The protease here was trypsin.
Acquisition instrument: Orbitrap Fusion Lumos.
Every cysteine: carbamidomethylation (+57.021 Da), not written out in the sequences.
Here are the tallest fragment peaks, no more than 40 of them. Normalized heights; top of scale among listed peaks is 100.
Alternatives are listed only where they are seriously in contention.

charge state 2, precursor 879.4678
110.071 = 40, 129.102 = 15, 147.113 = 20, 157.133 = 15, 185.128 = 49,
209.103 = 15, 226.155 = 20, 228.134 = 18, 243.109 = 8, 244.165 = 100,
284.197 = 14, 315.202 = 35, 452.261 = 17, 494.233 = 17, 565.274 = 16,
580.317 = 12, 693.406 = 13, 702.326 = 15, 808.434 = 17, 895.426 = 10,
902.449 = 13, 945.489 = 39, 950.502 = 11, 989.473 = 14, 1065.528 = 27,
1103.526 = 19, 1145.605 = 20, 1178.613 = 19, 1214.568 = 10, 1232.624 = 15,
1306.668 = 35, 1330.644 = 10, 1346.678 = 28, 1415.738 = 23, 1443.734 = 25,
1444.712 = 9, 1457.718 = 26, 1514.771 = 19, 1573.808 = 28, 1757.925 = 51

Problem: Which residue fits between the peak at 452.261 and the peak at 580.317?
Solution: The two peaks differ by 128.056; this matches glutamine (Q), residue mass 128.059.

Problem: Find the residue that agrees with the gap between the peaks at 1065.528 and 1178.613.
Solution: That is a gap of 113.085, so it matches leucine or isoleucine (L/I) (residue mass 113.084).

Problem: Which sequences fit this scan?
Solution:
  LAVQNSSLHDIQHAPK: 99%

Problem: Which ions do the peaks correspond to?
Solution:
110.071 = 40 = immonium H, 129.102 = 15 = y1-18, 147.113 = 20 = y1, 157.133 = 15 = a2, 185.128 = 49 = b2,
209.103 = 15 = int. HA, 226.155 = 20 = y2-18, 228.134 = 18 = int. VQ, 243.109 = 8 = int. QN, 244.165 = 100 = y2,
284.197 = 14 = b3, 315.202 = 35 = y3, 452.261 = 17 = y4, 494.233 = 17 = int. HDIQ, 565.274 = 16 = unassigned,
580.317 = 12 = y5, 693.406 = 13 = y6, 702.326 = 15 = unassigned, 808.434 = 17 = y7, 895.426 = 10 = unassigned,
902.449 = 13 = unassigned, 945.489 = 39 = y8, 950.502 = 11 = b9, 989.473 = 14 = unassigned, 1065.528 = 27 = b10,
1103.526 = 19 = unassigned, 1145.605 = 20 = y10, 1178.613 = 19 = b11, 1214.568 = 10 = unassigned, 1232.624 = 15 = unassigned,
1306.668 = 35 = b12, 1330.644 = 10 = unassigned, 1346.678 = 28 = y12, 1415.738 = 23 = a13, 1443.734 = 25 = b13,
1444.712 = 9 = unassigned, 1457.718 = 26 = y13-17, 1514.771 = 19 = b14, 1573.808 = 28 = y14, 1757.925 = 51 = parent

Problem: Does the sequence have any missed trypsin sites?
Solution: Zero missed sites.

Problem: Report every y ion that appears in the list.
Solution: y1, y2, y3, y4, y5, y6, y7, y8, y10, y12 and y14.

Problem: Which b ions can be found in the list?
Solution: b2, b3, b9, b10, b11, b12, b13 and b14.